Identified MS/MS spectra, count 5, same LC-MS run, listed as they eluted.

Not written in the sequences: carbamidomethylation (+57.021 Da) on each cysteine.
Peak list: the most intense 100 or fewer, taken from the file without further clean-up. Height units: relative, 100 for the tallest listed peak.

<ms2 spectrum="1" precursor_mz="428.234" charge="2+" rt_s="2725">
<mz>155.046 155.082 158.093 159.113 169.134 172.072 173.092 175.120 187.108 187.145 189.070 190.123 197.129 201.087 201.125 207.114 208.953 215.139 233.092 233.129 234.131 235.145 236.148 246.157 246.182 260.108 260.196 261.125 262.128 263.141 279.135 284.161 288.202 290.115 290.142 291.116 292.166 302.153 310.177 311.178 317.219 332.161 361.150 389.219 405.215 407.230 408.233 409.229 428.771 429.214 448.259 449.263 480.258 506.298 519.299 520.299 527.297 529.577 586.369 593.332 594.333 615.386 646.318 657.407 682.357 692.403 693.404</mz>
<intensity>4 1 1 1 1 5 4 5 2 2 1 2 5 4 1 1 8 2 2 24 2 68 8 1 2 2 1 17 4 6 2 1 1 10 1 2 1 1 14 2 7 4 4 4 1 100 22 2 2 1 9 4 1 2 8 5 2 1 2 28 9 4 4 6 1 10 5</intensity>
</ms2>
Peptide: YVSVPYK [0.99]
Peak annotations: [(310.177, "y(2)+"), (407.230, "y(3)+"), (506.298, "y(4)+"), (593.332, "y(5)+"), (692.403, "y(6)+"), (263.141, "b(2)+"), (292.166, "y(2)-H2O+"), (389.219, "y(3)-H2O+"), (332.161, "b(3)-H2O+"), (235.145, "a(2)+"), (159.113, "int. VS-CO"), (169.134, "int. VP-CO"), (187.108, "int. VS"), (197.129, "int. VP"), (233.129, "int. PY-CO"), (261.125, "int. PY"), (284.161, "int. SVP"), (234.131, "int. PY-CO M+1"), (236.148, "a(2)+ M+1"), (262.128, "int. PY M+1"), (311.178, "y(2)+ M+1"), (408.233, "y(3)+ M+1"), (594.333, "y(5)+ M+1"), (693.404, "y(6)+ M+1")]

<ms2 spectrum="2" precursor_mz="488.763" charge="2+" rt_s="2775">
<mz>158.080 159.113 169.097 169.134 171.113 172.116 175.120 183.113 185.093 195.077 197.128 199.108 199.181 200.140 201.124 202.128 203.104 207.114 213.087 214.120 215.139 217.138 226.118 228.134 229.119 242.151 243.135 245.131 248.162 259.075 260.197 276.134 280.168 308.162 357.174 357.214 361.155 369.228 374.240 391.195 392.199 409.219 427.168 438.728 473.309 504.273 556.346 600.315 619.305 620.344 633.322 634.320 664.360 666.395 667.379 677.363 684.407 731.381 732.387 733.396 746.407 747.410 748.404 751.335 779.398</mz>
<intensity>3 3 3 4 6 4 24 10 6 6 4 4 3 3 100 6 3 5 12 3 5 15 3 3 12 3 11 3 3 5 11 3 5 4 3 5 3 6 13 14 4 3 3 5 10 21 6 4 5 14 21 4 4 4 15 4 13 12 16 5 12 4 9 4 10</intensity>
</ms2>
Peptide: DLQM(ox)VNIK [0.90]
Peak annotations: [(260.197, "y(2)+"), (374.240, "y(3)+"), (473.309, "y(4)+"), (620.344, "y(5)+"), (748.404, "y(6)+"), (229.119, "b(2)+"), (357.174, "b(3)+"), (357.214, "y(3)-NH3+"), (556.346, "y(5)-CH4SO+"), (684.407, "y(6)-CH4SO+"), (731.381, "y(6)-NH3+"), (201.124, "a(2)+"), (361.155, "int. M(ox)VN"), (202.128, "a(2)+ M+1")]

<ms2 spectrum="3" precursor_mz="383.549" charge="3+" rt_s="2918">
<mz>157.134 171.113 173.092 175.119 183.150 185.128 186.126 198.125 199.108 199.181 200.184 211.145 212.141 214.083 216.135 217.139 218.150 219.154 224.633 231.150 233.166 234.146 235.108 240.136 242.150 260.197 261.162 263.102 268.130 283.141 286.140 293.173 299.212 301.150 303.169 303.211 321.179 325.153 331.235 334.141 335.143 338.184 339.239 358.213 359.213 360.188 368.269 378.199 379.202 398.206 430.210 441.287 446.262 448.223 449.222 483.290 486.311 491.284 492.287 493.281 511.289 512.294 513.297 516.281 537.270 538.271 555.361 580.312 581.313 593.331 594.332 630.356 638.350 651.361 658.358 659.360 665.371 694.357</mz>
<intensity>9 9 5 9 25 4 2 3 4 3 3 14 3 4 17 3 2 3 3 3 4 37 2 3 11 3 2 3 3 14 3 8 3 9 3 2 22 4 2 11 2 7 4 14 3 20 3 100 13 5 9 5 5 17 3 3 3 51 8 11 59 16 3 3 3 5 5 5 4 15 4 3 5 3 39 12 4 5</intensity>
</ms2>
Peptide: DGKPIFLGSSK [0.99]
Peak annotations: [(234.146, "y(2)+"), (321.179, "y(3)+"), (378.199, "y(4)+"), (491.284, "y(5)+"), (638.350, "y(6)+"), (301.150, "b(3)+"), (398.206, "b(4)+"), (511.289, "b(5)+"), (658.358, "b(6)+"), (216.135, "y(2)-H2O+"), (303.169, "y(3)-H2O+"), (360.188, "y(4)-H2O+"), (283.141, "b(3)-H2O+"), (493.281, "b(5)-H2O+"), (483.290, "a(5)+"), (171.113, "int. LG"), (183.150, "int. PI-CO"), (186.126, "int. GK"), (211.145, "int. PI"), (233.166, "int. IF-CO"), (261.162, "int. IF"), (339.239, "int. KPI"), (358.213, "int. PIF"), (486.311, "int. KPIF"), (217.139, "y(2)-H2O+ M+1"), (379.202, "y(4)+ M+1"), (492.287, "y(5)+ M+1"), (512.294, "b(5)+ M+1"), (513.297, "b(5)+ M+2"), (659.360, "b(6)+ M+1")]

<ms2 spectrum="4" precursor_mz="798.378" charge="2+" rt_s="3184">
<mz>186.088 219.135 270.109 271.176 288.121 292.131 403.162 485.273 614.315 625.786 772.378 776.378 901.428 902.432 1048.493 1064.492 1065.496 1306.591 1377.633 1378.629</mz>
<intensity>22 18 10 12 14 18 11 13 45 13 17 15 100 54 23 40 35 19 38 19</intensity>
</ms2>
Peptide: KGDIAESAEYQGGALS [0.90]
Peak annotations: [(219.135, "y(2)+"), (485.273, "b(5)+"), (614.315, "b(6)+"), (772.378, "b(8)+"), (901.428, "b(9)+"), (1064.492, "b(10)+"), (1306.591, "b(13)+"), (1377.633, "b(14)+"), (186.088, "int. QG"), (270.109, "int. AES-H2O"), (288.121, "int. AES"), (292.131, "int. YQ"), (902.432, "b(9)+ M+1"), (1065.496, "b(10)+ M+1"), (1378.629, "b(14)+ M+1")]

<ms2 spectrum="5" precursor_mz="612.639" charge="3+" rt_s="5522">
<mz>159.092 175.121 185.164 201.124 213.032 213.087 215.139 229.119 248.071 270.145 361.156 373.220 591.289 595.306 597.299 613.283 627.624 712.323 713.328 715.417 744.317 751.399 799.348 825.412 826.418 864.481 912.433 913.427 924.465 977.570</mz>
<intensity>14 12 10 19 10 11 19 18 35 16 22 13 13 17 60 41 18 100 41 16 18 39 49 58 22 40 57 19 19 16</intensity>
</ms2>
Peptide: VKEDPDDIVIDFTSSR [0.90]
Peak annotations: [(175.121, "y(1)+"), (597.299, "y(5)+"), (712.323, "y(6)+"), (825.412, "y(7)+"), (799.348, "b(7)+"), (912.433, "b(8)+"), (201.124, "int. DI-CO"), (213.087, "int. DP"), (229.119, "int. DI"), (713.328, "y(6)+ M+1"), (826.418, "y(7)+ M+1")]

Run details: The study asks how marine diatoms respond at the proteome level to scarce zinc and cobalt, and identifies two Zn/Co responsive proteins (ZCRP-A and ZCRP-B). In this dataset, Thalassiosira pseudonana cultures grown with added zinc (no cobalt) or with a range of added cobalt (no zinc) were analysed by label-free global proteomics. Sample conditions: organism: Thalassiosira pseudonana; strain: CCMP1335; material: whole cells; treatment: cobalt added (no zinc); time: log phase; medium: EDTA-buffered trace metal seawater medium. The sample was digested using trypsin. MS/MS acquired on Q Exactive.